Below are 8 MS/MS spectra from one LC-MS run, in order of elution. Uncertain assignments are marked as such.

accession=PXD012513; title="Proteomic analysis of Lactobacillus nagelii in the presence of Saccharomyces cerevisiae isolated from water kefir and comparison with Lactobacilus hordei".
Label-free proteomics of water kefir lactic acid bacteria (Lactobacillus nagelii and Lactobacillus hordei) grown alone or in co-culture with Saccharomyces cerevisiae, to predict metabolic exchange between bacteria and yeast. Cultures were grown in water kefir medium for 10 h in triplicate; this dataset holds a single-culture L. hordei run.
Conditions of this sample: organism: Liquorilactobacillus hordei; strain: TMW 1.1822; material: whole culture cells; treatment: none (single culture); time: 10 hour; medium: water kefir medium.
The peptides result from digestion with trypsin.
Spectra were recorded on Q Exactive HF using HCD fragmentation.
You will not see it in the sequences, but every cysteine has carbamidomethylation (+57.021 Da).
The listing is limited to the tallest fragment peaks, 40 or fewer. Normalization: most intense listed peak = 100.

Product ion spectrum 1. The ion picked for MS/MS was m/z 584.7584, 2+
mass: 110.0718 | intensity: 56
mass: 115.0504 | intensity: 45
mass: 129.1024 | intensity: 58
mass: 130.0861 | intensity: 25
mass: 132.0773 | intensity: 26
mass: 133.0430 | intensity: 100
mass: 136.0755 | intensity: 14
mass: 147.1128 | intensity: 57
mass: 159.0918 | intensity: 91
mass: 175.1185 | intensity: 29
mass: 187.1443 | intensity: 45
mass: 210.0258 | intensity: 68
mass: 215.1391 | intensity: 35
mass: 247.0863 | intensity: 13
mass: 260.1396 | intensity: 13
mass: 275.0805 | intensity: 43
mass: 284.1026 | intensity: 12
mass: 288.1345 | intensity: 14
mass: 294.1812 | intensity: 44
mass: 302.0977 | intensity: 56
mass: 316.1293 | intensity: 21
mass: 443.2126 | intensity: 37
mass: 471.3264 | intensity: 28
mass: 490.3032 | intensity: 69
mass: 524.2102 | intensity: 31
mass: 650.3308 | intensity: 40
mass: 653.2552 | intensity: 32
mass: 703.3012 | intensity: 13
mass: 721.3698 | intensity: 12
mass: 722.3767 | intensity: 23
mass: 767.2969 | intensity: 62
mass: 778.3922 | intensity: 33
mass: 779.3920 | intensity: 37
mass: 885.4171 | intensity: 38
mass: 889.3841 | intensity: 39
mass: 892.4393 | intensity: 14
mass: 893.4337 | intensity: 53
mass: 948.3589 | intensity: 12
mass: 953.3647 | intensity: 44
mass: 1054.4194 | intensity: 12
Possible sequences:
* ITWNESM(ox)DR isolated at M+1 [0.99]
Peak assignments:
y(1) +R	175.1185
y(4) +SM(ox)D	524.2102
y(5) +E	653.2552
y(6) +N	767.2969
y(7) +W	953.3647
y(8) +T	1054.4194
b(2) +IT	215.1391
y(6)-CH4SO	703.3012
a(2)	187.1443
W immonium	159.0918

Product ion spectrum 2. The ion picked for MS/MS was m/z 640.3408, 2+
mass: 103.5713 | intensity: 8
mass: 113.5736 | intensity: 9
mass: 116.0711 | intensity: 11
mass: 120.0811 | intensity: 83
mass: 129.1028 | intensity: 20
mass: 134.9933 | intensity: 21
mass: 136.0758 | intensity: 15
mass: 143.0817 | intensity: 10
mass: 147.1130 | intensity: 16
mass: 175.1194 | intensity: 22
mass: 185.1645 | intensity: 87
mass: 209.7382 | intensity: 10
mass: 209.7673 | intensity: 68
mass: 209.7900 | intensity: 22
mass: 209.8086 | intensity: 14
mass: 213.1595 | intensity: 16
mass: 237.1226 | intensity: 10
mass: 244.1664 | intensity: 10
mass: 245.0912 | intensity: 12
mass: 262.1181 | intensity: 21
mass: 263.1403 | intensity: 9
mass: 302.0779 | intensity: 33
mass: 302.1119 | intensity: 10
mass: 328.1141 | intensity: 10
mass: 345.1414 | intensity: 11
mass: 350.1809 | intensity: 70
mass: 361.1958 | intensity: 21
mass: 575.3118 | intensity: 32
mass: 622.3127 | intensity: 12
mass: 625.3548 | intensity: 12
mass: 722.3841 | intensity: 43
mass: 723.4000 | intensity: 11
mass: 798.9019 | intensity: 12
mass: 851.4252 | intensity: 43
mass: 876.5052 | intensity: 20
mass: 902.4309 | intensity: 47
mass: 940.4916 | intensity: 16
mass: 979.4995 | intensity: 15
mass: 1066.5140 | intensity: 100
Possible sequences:
* VLSQEFGLTER isolated at M+1 [0.99]
Peak assignments:
y(1) +R	175.1194
y(5)	575.3118
y(6) +F	722.3841
y(7) +E	851.4252
y(9) +SQ	1066.5140
b(2) +VL	213.1595
a(2)	185.1645
int. SQE	345.1414
F immonium	120.0811

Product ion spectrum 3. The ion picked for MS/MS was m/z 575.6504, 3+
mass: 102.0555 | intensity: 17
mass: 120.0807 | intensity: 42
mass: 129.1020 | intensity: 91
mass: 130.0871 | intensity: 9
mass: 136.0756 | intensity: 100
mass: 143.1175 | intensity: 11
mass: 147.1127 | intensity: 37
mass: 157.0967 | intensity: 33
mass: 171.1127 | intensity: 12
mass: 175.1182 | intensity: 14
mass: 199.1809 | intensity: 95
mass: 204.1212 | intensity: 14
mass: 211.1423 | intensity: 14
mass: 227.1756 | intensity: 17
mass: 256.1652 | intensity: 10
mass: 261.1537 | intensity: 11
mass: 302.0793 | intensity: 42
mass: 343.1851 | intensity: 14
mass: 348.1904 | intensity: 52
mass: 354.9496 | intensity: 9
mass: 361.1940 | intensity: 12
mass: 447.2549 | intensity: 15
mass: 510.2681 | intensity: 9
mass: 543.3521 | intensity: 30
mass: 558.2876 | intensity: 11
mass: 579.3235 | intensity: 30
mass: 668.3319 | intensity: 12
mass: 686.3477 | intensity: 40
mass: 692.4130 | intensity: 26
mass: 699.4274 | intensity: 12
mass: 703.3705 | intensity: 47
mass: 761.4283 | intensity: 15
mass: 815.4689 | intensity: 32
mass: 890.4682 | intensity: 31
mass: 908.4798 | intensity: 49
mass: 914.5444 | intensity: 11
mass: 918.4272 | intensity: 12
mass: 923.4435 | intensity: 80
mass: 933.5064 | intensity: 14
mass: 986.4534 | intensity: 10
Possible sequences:
* AVIHSALSEIQQVSNK isolated at M+1 [0.99]
Peak assignments:
y(1) +K	147.1127
y(2) +N	261.1537
y(3) +S	348.1904
y(4) +V	447.2549
y(6) +QQ	703.3705
b(2) +AV	171.1127
b(6)	579.3235
b(7) +L	692.4130
b(9) +SE	908.4798
y(1)-H2O	129.1020
y(1)-NH3	130.0871
y(5)-NH3	558.2876
y(6)-NH3	686.3477
y(6)-H2O++	343.1851
b(8)-H2O	761.4283
b(9)-H2O	890.4682
a(2)	143.1175
E immonium	102.0555

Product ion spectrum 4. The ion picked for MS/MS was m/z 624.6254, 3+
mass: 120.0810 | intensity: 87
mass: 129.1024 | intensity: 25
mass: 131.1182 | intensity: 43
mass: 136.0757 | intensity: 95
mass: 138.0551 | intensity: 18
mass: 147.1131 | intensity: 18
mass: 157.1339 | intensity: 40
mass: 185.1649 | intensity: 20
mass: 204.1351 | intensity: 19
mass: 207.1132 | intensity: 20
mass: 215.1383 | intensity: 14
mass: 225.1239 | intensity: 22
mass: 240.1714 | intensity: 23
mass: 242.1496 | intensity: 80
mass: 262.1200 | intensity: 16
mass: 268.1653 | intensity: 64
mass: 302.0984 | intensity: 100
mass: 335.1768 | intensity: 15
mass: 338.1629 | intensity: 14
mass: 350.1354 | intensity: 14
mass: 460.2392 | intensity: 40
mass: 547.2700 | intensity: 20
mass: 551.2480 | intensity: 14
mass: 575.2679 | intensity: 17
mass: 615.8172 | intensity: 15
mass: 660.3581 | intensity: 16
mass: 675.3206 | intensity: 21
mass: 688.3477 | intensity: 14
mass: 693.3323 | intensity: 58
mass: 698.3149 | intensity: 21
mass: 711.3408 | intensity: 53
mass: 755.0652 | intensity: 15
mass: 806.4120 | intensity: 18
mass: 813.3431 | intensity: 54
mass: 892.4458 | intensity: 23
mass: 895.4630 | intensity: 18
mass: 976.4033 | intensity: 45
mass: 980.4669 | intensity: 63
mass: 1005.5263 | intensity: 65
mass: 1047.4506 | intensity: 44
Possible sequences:
* LHTNGSTIAYDFSEMGK isolated at M+1 [0.99]
Peak assignments:
y(1) +K	147.1131
y(2) +G	204.1351
y(3) +M	335.1768
y(5) +SE	551.2480
y(6) +F	698.3149
y(7) +D	813.3431
y(8) +Y	976.4033
y(9) +A	1047.4506
b(7)	711.3408
b(9) +IA	895.4630
y(1)-H2O	129.1024
b(7)-H2O	693.3323
b(8)-H2O	806.4120
int. TI	215.1383
int. AYD	350.1354
F immonium	120.0810
Y immonium	136.0757

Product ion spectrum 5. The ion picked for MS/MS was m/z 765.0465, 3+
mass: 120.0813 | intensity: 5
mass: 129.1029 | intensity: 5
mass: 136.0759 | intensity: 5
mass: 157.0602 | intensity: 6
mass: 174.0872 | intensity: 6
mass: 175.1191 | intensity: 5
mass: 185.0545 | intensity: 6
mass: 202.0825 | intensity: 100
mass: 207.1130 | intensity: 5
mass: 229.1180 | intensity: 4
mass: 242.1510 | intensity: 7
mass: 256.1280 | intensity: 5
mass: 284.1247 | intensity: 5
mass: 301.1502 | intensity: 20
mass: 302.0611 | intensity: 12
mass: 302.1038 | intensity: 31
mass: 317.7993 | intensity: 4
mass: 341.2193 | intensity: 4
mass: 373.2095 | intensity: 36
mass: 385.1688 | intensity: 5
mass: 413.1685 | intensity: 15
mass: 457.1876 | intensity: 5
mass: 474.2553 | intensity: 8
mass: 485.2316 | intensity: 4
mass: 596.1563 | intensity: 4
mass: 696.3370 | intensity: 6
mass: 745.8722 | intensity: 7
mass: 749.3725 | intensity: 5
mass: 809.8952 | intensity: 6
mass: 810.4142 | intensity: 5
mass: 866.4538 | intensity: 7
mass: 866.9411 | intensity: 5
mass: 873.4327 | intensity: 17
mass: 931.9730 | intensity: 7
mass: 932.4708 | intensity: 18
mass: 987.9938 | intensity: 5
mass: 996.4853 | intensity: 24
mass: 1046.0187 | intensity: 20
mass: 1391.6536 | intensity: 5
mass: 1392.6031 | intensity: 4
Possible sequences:
* SNVEMLQVFNKEGNEVTPEK isolated at M+1 [0.99]
Peak assignments:
y(3) +PEK	373.2095
y(4) +T	474.2553
y(8)	873.4327
y(12)	1391.6536
y(12)++	696.3370
y(13)++ +V	745.8722
y(14)++ +Q	809.8952
y(15)++ +L	866.4538
y(16)++ +M	931.9730
y(17)++ +E	996.4853
y(18)++ +V	1046.0187
b(2) +SN	202.0825
b(3) +V	301.1502
y(1)-H2O	129.1029
y(4)-NH3++	229.1180
y(17)-NH3++	987.9938
b(2)-NH3	185.0545
b(3)-NH3	284.1247
b(4)-NH3	413.1685
a(2)	174.0872
int. LQ	242.1510
int. LQV	341.2193
F immonium	120.0813
y(16)++ isotope	932.4708

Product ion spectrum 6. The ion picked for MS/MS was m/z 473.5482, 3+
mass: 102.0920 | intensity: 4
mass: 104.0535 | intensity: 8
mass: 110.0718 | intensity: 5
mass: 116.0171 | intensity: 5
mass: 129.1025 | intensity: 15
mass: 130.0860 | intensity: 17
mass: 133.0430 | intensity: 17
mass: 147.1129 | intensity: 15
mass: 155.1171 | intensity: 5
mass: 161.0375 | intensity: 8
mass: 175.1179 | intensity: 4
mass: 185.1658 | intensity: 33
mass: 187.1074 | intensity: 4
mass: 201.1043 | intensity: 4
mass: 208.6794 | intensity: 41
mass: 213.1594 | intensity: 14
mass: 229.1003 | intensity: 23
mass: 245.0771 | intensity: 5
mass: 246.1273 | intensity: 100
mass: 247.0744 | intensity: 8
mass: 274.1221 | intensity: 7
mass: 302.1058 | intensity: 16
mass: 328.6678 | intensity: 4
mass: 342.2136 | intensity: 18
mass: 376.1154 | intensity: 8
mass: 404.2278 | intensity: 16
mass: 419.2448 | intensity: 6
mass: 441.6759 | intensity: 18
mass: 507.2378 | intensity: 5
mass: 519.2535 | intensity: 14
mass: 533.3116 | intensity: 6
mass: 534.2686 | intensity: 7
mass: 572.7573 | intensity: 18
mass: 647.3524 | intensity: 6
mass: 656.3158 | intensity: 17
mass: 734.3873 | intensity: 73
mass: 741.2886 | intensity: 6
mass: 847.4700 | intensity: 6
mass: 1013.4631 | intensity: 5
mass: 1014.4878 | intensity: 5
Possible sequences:
* CIMDELHDWAK isolated at M+1 [0.99]
Peak assignments:
y(1) +K	147.1129
y(3) +WA	404.2278
y(4) +D	519.2535
y(5) +H	656.3158
y(8) +DEL	1013.4631
y(8)++	507.2378
y(9)++ +M	572.7573
b(2) +CI	274.1221
y(1)-H2O	129.1025
y(1)-NH3	130.0860
a(1)	133.0430
a(2)	246.1273
int. DE	245.0771
int. MD	247.0744
int. MDE	376.1154
M immonium	104.0535
H immonium	110.0718

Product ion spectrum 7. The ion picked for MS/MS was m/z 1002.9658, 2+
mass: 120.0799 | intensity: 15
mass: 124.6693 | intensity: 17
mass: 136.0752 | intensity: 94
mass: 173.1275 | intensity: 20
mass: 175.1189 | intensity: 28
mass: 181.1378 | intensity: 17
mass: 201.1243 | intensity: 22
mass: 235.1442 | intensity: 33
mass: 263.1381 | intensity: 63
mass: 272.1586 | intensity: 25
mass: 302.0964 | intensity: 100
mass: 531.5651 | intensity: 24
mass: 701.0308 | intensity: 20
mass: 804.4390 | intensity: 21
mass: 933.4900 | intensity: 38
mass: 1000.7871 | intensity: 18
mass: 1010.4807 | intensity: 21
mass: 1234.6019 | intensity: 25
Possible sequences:
* YVYEN(deam)TDSVESMAQLVR [0.75]
* YVYENTDSVESMAQLVR isolated at M+1 [0.15]
Peak assignments (top candidate):
y(1) +R	175.1189
y(7)	804.4390
y(8) +E	933.4900
y(11) +DSV	1234.6019
b(2) +YV	263.1381
a(2)	235.1442
Y immonium	136.0752

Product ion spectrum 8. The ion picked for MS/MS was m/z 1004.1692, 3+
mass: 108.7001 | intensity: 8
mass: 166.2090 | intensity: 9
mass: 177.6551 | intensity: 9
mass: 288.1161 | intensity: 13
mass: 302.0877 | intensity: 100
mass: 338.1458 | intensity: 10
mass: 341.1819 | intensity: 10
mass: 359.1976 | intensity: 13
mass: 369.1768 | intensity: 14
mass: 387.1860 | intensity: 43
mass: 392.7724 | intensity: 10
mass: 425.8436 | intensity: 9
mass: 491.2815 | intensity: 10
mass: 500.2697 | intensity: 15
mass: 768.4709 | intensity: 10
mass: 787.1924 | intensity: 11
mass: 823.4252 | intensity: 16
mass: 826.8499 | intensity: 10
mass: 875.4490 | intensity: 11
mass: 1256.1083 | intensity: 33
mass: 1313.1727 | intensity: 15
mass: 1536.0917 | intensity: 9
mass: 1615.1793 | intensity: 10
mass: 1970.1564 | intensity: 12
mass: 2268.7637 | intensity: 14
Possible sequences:
* ETGVLPETDKLDEAIKDFAN(deam)GFQATTAK [0.60]
Peak assignments:
y(5)	491.2815
y(8) +GFQ	823.4252
y(23)++	1256.1083
b(3) +ETG	288.1161
b(4) +V	387.1860
b(5) +L	500.2697
b(4)-H2O	369.1768